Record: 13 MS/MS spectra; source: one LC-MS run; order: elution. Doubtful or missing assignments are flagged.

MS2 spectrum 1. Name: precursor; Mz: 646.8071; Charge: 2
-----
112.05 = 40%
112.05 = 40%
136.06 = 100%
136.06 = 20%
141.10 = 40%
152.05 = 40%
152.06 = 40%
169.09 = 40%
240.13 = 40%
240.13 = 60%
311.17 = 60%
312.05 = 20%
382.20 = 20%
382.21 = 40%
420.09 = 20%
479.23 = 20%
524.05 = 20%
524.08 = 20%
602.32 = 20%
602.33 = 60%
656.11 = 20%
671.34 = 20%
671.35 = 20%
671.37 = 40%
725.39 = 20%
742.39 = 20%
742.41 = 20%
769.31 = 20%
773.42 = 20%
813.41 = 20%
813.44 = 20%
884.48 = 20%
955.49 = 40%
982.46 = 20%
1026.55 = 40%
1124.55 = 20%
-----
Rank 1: APAAAAAS(+79.97)PTASAR 99%
Peak labels: 602.33: y6, 769.31: y7, 169.09: b2, 240.13: b3, 311.17: b4, 382.21: b5, 671.35: y7-H3PO4, 742.39: y8-H3PO4, 813.41: y9-H3PO4, 884.48: y10-H3PO4, 955.49: y11-H3PO4, 141.10: a2

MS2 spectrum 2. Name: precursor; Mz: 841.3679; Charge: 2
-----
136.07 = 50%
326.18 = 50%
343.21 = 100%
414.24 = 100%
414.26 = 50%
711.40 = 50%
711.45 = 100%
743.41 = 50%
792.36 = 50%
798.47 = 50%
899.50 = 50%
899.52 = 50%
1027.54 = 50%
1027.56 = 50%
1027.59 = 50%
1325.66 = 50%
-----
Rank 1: SNGGS(+79.97)GDGATSPSLAPAR 50% / S(+79.97)NGGSGDGATSPSLAPAR 40%
Peak labels, assuming the first: 343.21: y3, 414.24: y4, 711.40: y7, 899.50: y9, 1027.56: y11, 326.18: y3-NH3, 1325.66: y15-H3PO4

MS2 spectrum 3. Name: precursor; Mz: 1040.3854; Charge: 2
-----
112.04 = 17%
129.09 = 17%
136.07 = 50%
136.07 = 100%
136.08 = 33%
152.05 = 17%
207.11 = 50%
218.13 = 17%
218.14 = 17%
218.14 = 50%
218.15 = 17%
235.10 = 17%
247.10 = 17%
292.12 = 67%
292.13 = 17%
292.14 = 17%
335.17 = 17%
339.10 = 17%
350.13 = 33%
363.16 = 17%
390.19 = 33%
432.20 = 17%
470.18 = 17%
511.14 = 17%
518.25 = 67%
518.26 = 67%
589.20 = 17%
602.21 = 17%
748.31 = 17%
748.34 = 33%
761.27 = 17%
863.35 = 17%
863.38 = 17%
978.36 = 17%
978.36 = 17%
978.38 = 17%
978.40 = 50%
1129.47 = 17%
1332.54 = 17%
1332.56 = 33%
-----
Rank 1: GAYADGDGS(+79.97)DLDDDDGAGDAK 90%
Peak labels: 218.15: y2, 390.19: y4, 518.25: y6, 748.31: y8, 863.35: y9, 978.36: y10, 292.13: b3, 363.16: b4, 1332.54: y14-H3PO4, 350.13: int(YAD), 511.14: int(S(+79.97)DLD), 136.08: immonium Y

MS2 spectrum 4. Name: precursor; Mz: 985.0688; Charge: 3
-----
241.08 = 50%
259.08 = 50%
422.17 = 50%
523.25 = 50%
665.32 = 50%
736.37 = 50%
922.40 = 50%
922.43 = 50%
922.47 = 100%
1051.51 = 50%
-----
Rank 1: GALEEAEKES(+79.97)DM(+15.99)EEEEEGEAAASSSSR 60%
Peak labels: 523.25: y5, 665.32: y7, 736.37: y8, 922.43: y10

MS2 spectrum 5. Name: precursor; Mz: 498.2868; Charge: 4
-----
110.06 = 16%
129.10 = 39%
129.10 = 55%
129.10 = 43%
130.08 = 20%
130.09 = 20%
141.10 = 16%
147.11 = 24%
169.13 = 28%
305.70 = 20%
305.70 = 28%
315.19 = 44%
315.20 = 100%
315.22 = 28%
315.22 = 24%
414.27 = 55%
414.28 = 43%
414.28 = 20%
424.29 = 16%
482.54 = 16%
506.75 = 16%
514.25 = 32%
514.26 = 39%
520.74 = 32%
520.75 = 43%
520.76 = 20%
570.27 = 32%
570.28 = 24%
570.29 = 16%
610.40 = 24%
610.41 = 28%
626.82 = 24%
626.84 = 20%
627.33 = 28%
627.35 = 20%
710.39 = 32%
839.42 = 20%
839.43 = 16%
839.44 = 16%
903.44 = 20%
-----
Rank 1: IREDLM(+15.99)EHVIKPVVPAK 99%
Peak labels: 315.20: y3, 414.27: y4, 610.40: y6, 305.70: y6++, 514.26: b4, 627.35: b5, 903.44: b7, 520.74: b8++, 570.28: b9++, 626.82: b10++, 129.10: y1-H2O, 130.09: y1-NH3, 710.39: b6-CH4SO, 839.42: b7-CH4SO

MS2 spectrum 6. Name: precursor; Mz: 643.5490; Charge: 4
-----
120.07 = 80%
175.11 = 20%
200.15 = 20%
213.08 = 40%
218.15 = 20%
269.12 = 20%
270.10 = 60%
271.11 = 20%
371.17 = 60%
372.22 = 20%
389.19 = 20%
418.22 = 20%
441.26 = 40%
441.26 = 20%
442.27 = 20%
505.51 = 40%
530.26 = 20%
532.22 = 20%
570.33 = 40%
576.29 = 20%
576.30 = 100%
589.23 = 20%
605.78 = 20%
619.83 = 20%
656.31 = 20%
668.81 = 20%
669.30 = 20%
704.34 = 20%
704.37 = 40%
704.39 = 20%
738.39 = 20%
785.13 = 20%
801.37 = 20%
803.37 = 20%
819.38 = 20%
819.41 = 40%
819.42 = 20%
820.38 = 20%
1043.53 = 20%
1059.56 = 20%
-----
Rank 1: SRKS(+79.97)PPPDEYVPDGFDGAASAEAK 35% / S(+79.97)RKSPPPDEYVPDGFDGAASAEAK 35% / SRKSPPPDEY(+79.97)VPDGFDGAASAEAK 20%
Peak labels, assuming the first: 218.15: y2, 418.22: y4, 576.30: y6, 704.37: y8, 819.38: y9, 668.81: b11++, 801.37: y9-H2O, 441.26: b4-H3PO4, 820.38: y9 M+1

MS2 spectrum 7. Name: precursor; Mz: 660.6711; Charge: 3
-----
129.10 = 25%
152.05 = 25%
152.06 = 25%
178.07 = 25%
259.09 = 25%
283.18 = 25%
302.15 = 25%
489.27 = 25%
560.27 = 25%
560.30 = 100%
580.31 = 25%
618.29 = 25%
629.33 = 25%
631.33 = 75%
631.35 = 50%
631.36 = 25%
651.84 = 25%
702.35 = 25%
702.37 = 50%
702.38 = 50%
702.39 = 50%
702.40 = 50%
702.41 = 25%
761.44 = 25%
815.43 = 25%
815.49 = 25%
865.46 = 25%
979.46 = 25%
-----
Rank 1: KPEPAGPTEEEIAAAEAAAK 90%
Peak labels: 489.27: y5, 560.30: y6, 631.33: y7, 702.38: y8, 580.31: b6

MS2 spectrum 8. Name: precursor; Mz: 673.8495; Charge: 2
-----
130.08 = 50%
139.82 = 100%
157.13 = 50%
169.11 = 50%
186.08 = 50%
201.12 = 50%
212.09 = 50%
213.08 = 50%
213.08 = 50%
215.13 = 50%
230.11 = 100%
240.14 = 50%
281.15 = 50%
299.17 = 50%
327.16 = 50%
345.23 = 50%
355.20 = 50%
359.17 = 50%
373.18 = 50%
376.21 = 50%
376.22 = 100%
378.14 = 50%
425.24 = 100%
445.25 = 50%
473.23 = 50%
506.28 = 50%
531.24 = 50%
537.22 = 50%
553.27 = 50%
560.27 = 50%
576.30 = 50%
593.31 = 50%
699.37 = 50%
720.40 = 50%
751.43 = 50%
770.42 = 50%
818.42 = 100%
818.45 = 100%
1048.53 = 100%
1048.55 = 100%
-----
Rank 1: NALTELEAETQK 90%
Peak labels: 376.22: y3, 576.30: y5, 818.42: y7, 1048.53: y9, 299.17: b3

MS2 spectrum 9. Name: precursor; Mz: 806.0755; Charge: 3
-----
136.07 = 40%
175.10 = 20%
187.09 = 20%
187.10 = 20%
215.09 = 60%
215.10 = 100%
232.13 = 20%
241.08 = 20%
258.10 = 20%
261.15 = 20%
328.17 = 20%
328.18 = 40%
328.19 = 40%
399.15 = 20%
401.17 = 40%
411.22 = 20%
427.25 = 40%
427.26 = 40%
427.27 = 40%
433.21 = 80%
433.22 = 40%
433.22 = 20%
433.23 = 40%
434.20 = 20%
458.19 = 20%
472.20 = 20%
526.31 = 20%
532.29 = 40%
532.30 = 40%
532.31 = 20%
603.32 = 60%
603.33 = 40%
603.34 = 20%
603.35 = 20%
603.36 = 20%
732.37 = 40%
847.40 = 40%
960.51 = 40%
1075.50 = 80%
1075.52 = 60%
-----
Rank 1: DVLVVTPTSDGASVDLDEAVSNGR 90%
Peak labels: 433.22: y4, 532.29: y5, 603.32: y6, 732.37: y7, 847.40: y8, 1075.50: y10, 215.10: b2, 328.18: b3, 427.26: b4, 328.17: y3-H2O, 401.17: int(PTSD), 458.19: int(PTSDG)

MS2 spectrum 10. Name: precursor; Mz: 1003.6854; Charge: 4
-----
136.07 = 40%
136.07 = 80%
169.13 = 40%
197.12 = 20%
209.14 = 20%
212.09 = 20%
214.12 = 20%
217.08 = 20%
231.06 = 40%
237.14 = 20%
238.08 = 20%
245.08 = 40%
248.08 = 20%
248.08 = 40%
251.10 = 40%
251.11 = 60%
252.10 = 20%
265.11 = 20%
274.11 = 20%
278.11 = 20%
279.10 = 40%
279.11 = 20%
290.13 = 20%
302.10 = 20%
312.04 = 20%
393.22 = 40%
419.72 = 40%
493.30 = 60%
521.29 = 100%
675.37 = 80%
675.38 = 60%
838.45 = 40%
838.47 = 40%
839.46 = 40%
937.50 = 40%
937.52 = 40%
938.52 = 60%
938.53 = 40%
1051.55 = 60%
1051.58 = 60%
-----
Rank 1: HVGVGAPGYVNPVETDEYIDDAM(+15.99)DNM(+15.99)YDEGSLDYND 60%
Peak labels: 248.08: y2, 237.14: b2, 393.22: b4, 521.29: b6, 675.37: b8, 419.72: b9++, 937.50: b10, 1051.55: b11, 231.06: y2-NH3, 209.14: a2, 274.11: int(EGS)

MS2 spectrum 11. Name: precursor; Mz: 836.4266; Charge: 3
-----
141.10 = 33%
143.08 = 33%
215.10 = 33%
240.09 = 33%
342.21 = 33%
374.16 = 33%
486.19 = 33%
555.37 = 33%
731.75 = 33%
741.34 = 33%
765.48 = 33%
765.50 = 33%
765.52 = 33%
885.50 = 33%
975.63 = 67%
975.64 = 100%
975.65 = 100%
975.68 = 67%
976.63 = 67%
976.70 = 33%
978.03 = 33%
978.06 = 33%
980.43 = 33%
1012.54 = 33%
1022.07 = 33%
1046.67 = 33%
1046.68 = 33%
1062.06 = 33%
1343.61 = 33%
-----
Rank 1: AAGPASGGATAS(+79.97)TDEHAPLPLPVLAR 35% / AAGPASGGAT(+79.97)ASTDEHAPLPLPVLAR 25% / AAGPASGGATAST(+79.97)DEHAPLPLPVLAR 25%
Peak labels, assuming the first: 555.37: y5, 765.50: y7, 975.63: y9, 1046.67: y10, 143.08: b2, 342.21: y3-NH3, 885.50: y17-H3PO4++, 978.03: y20-H3PO4++

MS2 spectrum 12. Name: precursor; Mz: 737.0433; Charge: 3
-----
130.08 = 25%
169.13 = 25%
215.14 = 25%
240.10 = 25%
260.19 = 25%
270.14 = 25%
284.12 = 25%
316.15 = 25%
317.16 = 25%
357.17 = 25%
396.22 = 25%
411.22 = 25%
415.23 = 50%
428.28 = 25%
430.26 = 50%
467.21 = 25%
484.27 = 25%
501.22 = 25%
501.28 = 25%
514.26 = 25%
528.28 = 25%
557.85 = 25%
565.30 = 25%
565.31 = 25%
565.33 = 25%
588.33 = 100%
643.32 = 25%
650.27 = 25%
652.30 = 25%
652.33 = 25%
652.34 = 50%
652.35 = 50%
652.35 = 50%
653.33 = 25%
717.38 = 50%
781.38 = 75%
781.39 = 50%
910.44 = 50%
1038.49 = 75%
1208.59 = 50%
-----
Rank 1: ITAEVESSIAGLEQESASM(+15.99)LK 90%
Peak labels: 260.19: y2, 565.30: y5, 652.33: y6, 781.38: y7, 1038.49: y9, 1208.59: y11, 215.14: b2, 643.32: b6, 588.33: y6-CH4SO, 717.38: y7-CH4SO, 316.15: int(VES)

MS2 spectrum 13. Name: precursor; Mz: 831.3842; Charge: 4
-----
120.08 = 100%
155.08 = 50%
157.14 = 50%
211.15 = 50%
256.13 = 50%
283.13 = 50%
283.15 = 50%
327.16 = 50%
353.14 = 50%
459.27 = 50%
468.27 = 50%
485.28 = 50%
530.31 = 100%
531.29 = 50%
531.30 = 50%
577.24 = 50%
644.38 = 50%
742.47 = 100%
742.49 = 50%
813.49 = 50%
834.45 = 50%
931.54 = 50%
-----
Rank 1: AAIASAPDAS(+79.97)PGSSNDADDEEEDLTAVLAAAAAR 45% / AAIASAPDASPGSS(+79.97)NDADDEEEDLTAVLAAAAAR 5% / AAIASAPDASPGS(+79.97)SNDADDEEEDLTAVLAAAAAR 5%
Peak labels, assuming the first: 530.31: y6, 742.47: y8, 485.28: b6

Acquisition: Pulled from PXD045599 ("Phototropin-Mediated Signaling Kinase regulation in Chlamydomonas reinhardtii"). Organism(s): Chlamydomonas reinhardtii. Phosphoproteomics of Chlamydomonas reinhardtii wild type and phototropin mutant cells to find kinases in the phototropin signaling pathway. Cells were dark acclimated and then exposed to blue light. Digestion was done with trypsin. Analysis was carried out on TripleTOF 5600.